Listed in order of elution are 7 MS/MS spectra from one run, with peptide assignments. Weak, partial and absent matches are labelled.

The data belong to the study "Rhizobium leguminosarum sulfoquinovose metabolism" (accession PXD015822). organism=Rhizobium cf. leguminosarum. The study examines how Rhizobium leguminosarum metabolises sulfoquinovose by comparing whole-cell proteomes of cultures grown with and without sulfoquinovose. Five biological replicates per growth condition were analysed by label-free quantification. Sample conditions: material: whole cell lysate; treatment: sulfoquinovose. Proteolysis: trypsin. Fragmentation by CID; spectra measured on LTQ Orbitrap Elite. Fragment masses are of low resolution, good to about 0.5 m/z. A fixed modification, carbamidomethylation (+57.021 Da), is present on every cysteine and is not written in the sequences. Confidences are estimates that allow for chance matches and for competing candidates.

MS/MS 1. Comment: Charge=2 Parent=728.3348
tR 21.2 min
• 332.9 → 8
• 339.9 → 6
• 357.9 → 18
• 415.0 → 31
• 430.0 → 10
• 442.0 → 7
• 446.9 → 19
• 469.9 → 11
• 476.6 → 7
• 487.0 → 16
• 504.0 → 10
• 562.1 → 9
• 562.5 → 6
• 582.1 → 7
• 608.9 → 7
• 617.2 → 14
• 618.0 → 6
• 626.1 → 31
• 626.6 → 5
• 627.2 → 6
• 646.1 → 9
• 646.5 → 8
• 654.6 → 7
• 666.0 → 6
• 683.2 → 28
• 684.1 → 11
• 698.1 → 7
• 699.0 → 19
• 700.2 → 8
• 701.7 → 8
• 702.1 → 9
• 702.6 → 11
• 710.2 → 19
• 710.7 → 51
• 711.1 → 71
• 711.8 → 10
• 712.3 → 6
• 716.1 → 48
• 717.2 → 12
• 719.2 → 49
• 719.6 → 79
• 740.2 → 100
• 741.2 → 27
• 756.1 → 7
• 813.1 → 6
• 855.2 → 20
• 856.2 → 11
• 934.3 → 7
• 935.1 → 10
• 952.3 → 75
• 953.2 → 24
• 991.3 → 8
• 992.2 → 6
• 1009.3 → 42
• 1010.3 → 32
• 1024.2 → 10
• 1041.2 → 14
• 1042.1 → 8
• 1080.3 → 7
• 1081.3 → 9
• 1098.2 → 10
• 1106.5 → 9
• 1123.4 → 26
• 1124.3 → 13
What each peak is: 332.9 is b_3, 357.9 is y_4, 415.0 is y_5, 430.0 is b_4-NH3, 446.9 is b_4, 476.6 is y_11^2, 487.0 is b_5-NH3, 504.0 is b_5, 562.1 is y_13^2, 626.1 is y_7, 654.6 is y_15^2, 683.2 is y_8, 684.1 is y_8 iso1, 698.1 is b_7-H2O, 699.0 is b_7-NH3, 716.1 is b_7, 717.2 is b_7 iso1, 719.6 is parent-H2O^2, 740.2 is y_9, 741.2 is y_9 iso1, 756.1 is b_8-NH3, 813.1 is b_9-NH3, 855.2 is y_10, 856.2 is y_10 iso1, 934.3 is y_11-H2O, 952.3 is y_11, 953.2 is y_11 iso1, 991.3 is y_12-H2O, 1009.3 is y_12, 1010.3 is y_12 iso1, 1024.2 is b_11-NH3, 1041.2 is b_11, 1042.1 is b_11 iso1, 1080.3 is b_12-H2O, 1081.3 is b_12-NH3, 1098.2 is b_12, 1123.4 is y_13, 1124.3 is y_13 iso1
Peptide: FGQNGPN[Deamidated]GGPNGPGGK
Certainty: 90%
Competing matches: FGQNGPNGGPN[Deamidated]GPGGK [10%]
These differ only in where the modification sits.
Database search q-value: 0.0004

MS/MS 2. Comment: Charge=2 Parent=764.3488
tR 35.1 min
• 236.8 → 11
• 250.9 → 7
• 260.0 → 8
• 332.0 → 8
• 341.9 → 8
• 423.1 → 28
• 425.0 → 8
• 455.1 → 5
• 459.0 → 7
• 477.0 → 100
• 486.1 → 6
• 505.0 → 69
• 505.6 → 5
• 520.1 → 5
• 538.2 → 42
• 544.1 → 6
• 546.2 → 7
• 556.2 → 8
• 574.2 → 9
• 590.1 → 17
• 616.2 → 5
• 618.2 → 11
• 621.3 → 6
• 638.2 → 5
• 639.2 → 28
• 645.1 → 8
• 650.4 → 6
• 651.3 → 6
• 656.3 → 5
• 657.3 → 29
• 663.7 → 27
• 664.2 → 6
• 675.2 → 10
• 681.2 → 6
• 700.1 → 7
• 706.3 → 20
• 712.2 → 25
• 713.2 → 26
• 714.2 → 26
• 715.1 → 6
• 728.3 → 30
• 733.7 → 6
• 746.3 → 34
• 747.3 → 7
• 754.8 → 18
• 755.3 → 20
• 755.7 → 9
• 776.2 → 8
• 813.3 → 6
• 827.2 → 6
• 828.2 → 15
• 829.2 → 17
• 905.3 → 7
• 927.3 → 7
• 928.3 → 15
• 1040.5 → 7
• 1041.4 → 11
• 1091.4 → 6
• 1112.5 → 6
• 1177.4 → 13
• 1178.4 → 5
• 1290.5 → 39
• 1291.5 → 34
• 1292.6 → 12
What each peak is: 425.0 is y_3, 546.2 is y_9^2, 590.1 is y_10^2, 755.3 is parent-H2O^2, 776.2 is y_6, 905.3 is y_7, 1091.4 is y_9, 1291.5 is y_11, 1292.6 is y_11 iso1
Peptide: HVLSN[Deamidated]AEMGYSYR
Certainty: 90%
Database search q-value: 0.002

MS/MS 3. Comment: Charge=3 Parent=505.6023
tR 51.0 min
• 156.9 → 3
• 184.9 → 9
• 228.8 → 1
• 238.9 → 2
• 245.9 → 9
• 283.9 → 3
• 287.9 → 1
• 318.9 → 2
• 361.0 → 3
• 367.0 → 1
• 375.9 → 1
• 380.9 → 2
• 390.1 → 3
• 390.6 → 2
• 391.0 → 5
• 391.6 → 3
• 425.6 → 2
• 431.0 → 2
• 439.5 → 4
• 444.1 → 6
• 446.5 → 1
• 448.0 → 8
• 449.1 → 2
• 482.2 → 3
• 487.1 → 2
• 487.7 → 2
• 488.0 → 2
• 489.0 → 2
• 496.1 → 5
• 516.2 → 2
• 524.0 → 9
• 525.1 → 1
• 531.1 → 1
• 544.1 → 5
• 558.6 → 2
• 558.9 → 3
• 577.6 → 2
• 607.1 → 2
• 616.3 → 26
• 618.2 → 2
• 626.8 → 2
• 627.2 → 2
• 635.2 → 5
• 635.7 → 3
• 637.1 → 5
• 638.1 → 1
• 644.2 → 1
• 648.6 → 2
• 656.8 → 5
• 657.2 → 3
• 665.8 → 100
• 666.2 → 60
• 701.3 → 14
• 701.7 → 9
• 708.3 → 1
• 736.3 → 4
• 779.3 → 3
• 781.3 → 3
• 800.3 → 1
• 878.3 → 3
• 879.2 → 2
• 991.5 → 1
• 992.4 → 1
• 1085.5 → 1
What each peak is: 184.9 is b_2, 245.9 is y_2, 283.9 is b_3, 318.9 is y_5^2, 361.0 is y_3, 390.1 is b_8^2, 439.5 is b_9^2, 487.1 is b_10-H2O^2, 496.1 is b_10^2, 524.0 is y_4, 525.1 is y_4 iso1, 558.6 is y_10^2, 616.3 is y_11^2, 635.2 is b_12^2, 637.1 is y_5, 638.1 is y_5 iso1, 656.8 is y_12-H2O^2, 665.8 is y_12^2, 701.3 is y_13^2, 736.3 is y_6, 779.3 is b_8, 878.3 is b_9, 879.2 is b_9 iso1
Peptide: LAVN[Deamidated]GHSVVIYDAR
Certainty: 85%
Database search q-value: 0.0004

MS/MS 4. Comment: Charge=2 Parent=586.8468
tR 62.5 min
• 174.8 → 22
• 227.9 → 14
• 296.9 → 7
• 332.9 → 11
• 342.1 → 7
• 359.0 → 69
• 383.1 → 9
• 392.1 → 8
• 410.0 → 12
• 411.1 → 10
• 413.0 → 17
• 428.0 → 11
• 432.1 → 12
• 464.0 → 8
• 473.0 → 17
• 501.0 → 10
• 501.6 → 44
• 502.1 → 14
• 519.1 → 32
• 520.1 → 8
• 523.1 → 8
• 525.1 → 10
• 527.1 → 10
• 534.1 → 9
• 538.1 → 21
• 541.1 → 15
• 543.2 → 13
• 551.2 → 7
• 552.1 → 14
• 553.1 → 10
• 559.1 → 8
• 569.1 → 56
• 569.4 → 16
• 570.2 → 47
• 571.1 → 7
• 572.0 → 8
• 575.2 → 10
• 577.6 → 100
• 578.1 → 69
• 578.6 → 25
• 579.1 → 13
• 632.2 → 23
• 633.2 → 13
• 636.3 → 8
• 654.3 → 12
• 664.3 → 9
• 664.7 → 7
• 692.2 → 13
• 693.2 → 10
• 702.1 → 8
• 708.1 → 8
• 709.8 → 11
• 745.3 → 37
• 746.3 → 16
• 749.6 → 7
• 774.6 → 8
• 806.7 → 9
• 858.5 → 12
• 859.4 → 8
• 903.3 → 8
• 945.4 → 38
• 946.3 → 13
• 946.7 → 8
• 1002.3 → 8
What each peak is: 227.9 is b_2, 296.9 is b_3-H2O, 332.9 is y_3, 410.0 is b_4-H2O, 428.0 is b_4, 432.1 is y_4, 502.1 is y_5-NH3, 519.1 is y_5, 520.1 is y_5 iso1, 541.1 is b_5, 577.6 is parent-H2O^2, 632.2 is y_6, 636.3 is b_6-H2O, 654.3 is b_6, 745.3 is y_7, 746.3 is y_7 iso1, 858.5 is y_8, 859.4 is y_8 iso1, 945.4 is y_9, 946.3 is y_9 iso1
Peptide: INSILLSVN[Deamidated]AK
Certainty: 95%
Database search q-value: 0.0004

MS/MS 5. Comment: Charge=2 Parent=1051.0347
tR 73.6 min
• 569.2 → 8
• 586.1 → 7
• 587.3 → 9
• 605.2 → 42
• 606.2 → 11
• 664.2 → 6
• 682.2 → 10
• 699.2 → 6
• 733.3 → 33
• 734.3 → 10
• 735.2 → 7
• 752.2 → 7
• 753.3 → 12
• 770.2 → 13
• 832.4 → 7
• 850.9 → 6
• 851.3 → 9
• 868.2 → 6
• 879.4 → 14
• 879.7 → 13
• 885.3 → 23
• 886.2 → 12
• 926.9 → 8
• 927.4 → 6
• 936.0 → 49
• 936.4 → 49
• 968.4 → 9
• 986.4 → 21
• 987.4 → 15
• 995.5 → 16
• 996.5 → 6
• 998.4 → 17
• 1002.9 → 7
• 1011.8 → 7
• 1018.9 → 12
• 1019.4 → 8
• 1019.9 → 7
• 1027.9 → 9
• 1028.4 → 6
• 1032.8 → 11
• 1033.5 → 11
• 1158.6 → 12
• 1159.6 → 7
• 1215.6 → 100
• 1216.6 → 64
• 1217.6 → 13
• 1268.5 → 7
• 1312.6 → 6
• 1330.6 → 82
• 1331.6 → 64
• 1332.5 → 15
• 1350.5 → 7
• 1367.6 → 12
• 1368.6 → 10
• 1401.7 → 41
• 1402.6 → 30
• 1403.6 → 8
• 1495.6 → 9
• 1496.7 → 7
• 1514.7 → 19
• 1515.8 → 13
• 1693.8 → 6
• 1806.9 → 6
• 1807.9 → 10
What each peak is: 569.2 is b_6-NH3, 586.1 is b_6, 587.3 is y_5-H2O, 605.2 is y_5, 606.2 is y_5 iso1, 682.2 is b_7-NH3, 699.2 is b_7, 733.3 is y_6, 734.3 is y_6 iso1, 752.2 is b_8-H2O, 753.3 is b_8-NH3, 770.2 is b_8, 832.4 is y_7, 850.9 is y_15^2, 868.2 is b_9-NH3, 879.4 is y_16^2, 885.3 is b_9, 886.2 is b_9 iso1, 936.4 is y_17^2, 995.5 is y_8, 996.5 is y_8 iso1, 1158.6 is y_9, 1159.6 is y_9 iso1, 1215.6 is y_10, 1216.6 is y_10 iso1, 1268.5 is b_12, 1312.6 is y_11-H2O, 1330.6 is y_11, 1331.6 is y_11 iso1, 1350.5 is b_13-NH3, 1367.6 is b_13, 1368.6 is b_13 iso1, 1401.7 is y_12, 1402.6 is y_12 iso1, 1495.6 is b_14, 1514.7 is y_13, 1515.8 is y_13 iso1, 1693.8 is b_16, 1806.9 is b_17
Peptide: NDLGGELAN[Deamidated]GYYVKPTIFK picked at isotope +1
Certainty: 90%

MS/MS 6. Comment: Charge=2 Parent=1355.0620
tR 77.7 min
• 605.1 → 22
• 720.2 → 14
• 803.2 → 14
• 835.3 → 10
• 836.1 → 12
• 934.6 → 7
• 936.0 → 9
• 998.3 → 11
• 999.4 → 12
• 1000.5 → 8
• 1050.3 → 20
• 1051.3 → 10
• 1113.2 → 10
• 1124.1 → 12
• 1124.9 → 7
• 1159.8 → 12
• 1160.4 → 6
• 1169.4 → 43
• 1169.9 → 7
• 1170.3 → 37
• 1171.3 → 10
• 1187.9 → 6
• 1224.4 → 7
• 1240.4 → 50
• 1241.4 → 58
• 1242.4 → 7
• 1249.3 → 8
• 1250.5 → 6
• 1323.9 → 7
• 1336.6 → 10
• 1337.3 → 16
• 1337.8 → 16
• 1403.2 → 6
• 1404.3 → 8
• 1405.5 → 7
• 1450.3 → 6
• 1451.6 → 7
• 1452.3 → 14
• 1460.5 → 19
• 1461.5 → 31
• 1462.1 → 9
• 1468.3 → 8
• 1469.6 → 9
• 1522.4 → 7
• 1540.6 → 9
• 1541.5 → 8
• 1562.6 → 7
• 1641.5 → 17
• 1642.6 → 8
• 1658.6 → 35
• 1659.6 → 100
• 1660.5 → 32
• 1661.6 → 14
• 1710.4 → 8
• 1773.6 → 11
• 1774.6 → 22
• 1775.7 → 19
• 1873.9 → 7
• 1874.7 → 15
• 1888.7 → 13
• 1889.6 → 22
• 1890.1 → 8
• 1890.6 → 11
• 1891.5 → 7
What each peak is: 605.1 is y_6, 720.2 is y_7, 803.2 is b_8-NH3, 835.3 is y_8, 998.3 is y_9, 1050.3 is b_10, 1051.3 is b_10 iso1, 1113.2 is y_10, 1124.9 is y_21^2, 1159.8 is y_22^2, 1241.4 is y_12, 1242.4 is y_12 iso1, 1404.3 is y_13, 1405.5 is y_13 iso1, 1451.6 is b_14-NH3, 1461.5 is y_14, 1468.3 is b_14, 1522.4 is b_15-NH3, 1562.6 is y_15, 1659.6 is y_16, 1660.5 is y_16 iso1, 1774.6 is y_17, 1775.7 is y_17 iso1, 1874.7 is b_18, 1889.6 is y_18
Peptide: GDAFALNMDDPTGYAGN[Deamidated]YDDGNSATR
Certainty: 45%
Competing matches: GDAFALNMDDPTGYAGNYDDGNSATR picked at isotope +1 [25%]; GDAFALN[Deamidated]MDDPTGYAGNYDDGNSATR [15%]; GDAFALNMDDPTGYAGNYDDGN[Deamidated]SATR [5%]
A deamidated peptide is hard to tell from a heavier isotope of the unmodified one.

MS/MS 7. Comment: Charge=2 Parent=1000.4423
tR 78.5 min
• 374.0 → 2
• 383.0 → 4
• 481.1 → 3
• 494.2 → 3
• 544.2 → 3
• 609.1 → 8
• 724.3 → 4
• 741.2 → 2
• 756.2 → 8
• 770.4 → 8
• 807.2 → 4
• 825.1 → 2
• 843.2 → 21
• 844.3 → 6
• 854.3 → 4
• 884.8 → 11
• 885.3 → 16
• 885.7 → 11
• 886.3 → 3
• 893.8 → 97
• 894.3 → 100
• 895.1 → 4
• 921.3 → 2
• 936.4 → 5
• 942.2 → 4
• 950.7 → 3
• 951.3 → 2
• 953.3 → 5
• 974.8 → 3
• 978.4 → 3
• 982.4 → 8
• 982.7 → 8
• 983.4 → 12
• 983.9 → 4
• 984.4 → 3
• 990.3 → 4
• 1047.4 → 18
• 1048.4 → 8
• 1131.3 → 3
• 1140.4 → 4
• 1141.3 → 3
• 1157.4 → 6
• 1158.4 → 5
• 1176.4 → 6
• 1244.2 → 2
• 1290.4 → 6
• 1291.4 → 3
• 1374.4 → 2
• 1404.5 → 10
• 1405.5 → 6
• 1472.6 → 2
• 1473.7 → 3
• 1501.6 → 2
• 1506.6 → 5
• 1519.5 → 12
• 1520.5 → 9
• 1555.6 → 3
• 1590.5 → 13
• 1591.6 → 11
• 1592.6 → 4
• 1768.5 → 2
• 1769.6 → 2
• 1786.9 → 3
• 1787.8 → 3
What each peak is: 481.1 is b_5, 494.2 is y_4, 609.1 is y_5, 756.2 is y_6, 807.2 is b_8-NH3, 843.2 is y_7, 844.3 is y_7 iso1, 884.8 is y_16-H2O^2, 894.3 is y_16^2, 936.4 is b_9-NH3, 950.7 is y_17^2, 953.3 is b_9, 982.4 is a_10, 990.3 is y_8, 1047.4 is y_9, 1048.4 is y_9 iso1, 1140.4 is b_11-NH3, 1141.3 is b_11-NH3 iso1, 1157.4 is b_11, 1176.4 is y_10, 1290.4 is y_11, 1291.4 is y_11 iso1, 1374.4 is b_13-NH3, 1404.5 is y_12, 1405.5 is y_12 iso1, 1501.6 is y_13-H2O, 1506.6 is b_14, 1519.5 is y_13, 1520.5 is y_13 iso1, 1590.5 is y_14, 1591.6 is y_14 iso1
Peptide: VNPVADNNEGFSFDFN[Deamidated]GR
Certainty: 95%
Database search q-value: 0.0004